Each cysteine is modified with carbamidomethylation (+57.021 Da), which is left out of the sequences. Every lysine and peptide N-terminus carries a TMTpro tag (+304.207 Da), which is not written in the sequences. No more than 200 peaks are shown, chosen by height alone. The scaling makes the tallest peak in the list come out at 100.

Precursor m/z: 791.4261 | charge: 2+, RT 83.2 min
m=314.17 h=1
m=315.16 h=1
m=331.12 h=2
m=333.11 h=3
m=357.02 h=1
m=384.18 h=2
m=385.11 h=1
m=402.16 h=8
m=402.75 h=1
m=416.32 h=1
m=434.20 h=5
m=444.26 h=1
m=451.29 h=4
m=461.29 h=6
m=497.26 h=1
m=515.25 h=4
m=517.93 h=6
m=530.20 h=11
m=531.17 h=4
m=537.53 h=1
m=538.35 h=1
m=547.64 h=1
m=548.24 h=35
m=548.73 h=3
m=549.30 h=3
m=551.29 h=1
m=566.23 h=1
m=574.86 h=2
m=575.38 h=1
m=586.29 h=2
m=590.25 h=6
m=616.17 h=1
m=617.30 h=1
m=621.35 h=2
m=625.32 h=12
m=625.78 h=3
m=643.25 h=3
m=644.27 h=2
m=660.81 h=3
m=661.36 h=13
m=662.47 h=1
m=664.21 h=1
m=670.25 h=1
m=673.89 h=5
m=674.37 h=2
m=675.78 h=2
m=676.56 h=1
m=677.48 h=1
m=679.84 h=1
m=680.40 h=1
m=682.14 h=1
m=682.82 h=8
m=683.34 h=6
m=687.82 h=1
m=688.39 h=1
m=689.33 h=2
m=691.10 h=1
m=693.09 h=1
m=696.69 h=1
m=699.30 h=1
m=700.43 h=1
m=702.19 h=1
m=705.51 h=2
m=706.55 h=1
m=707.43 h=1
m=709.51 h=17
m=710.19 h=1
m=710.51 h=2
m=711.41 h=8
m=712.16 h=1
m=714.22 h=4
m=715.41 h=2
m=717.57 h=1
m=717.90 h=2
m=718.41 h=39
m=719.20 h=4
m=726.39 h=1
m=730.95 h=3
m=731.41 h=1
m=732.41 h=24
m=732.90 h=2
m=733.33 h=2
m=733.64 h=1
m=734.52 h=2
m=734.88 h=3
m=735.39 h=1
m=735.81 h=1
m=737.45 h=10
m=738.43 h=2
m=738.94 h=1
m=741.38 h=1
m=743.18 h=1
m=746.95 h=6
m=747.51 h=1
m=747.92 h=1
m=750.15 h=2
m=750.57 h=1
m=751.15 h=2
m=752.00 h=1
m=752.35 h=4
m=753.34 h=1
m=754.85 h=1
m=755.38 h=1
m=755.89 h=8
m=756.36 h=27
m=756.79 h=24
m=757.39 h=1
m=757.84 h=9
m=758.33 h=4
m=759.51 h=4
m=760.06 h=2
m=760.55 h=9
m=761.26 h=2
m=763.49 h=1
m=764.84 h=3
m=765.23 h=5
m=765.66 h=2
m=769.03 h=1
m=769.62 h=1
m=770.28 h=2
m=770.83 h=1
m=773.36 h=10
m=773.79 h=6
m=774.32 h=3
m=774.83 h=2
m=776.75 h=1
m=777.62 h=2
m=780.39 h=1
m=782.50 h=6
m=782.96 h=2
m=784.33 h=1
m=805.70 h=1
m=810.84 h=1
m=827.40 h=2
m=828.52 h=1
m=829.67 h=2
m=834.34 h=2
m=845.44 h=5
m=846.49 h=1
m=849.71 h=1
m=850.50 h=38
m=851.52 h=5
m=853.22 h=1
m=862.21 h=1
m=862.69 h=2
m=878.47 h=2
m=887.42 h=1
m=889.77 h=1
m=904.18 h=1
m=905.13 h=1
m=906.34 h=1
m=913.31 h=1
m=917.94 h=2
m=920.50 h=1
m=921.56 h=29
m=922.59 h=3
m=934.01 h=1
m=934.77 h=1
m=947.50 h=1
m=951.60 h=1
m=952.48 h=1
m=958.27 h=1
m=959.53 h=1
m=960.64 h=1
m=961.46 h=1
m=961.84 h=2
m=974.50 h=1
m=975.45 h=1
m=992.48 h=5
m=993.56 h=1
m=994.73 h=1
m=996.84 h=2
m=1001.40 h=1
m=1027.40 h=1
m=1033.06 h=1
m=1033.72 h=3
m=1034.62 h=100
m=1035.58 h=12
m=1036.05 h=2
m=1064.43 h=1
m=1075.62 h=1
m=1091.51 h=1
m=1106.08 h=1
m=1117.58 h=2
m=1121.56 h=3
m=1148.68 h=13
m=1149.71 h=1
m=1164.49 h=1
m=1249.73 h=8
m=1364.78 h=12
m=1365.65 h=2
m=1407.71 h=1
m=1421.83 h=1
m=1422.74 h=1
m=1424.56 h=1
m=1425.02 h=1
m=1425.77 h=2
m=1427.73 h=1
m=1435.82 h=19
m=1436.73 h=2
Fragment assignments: 333.11: y3 +DAQ | 434.20: y4 +T | 548.24: y5 +N | 661.36: y6 +I | 732.41: y7 +A | 845.44: y8 +I | 992.48: y9 +F | 1121.56: y10 +E | 461.29: b2 +GV | 590.25: b3 +E | 737.45: b4 +F | 850.50: b5 +I | 921.56: b6 +A | 1034.62: b7 +I | 1148.68: b8 +N | 1249.73: b9 +T | 1364.78: b10 +D | 1435.82: b11 +A | 530.20: y5-H2O | 643.25: y6-H2O | 827.40: y8-H2O | 709.51: a4 | 782.50: precursor-H2O++ | 662.47: y6 isotope | 738.43: b4 isotope | 846.49: y8 isotope | 851.52: b5 isotope | 922.59: b6 isotope | 993.56: y9 isotope | 1035.58: b7 isotope | 1149.71: b8 isotope | 1365.65: b10 isotope | 1436.73: b11 isotope
Candidate sequences: {"GVEFIAINTDAQ": "almost certain, 99%"}
Modified residues: only the fixed ones | Formula: C64[13C]7H113N15[15N]2O23 | Theoretical neutral mass: 1580.8371 Da | Protein match: Cell division protein FtsZ (ftsZ, A0A291Q5K3) | Position in protein: 34-45 | Species: Streptomyces formicae | Order not shown by the fragments: G1-V2

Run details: The sample derives from Streptomyces formicae. Sample details: material: whole-cell biomass; medium: SFM agar; time: 5 days growth. Enzymatic digestion was performed using trypsin. Spectra from Orbitrap Eclipse, fragmentation method CID. MS2 resolution: low (0.5 m/z tolerance).